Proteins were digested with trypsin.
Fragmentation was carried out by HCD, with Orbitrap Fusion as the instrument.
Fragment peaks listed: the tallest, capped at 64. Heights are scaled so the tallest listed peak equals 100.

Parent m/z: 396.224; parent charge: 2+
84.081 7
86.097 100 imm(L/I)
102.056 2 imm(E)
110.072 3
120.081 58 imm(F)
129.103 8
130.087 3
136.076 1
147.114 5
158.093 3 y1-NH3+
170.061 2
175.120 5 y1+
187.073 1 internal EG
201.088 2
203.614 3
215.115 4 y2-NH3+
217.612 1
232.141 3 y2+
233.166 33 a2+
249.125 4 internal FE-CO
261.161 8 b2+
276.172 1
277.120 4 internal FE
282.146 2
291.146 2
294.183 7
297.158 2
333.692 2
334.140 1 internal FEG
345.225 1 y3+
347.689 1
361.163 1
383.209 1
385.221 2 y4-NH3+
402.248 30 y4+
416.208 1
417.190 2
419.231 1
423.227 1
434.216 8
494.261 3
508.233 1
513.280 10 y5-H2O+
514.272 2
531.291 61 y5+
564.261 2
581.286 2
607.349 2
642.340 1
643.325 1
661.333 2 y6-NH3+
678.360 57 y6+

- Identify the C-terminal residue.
  R = arginine.

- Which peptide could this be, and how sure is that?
  IFEGLGR
Match probability: 99%

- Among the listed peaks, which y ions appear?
  y1, y2, y3, y4, y5 and y6.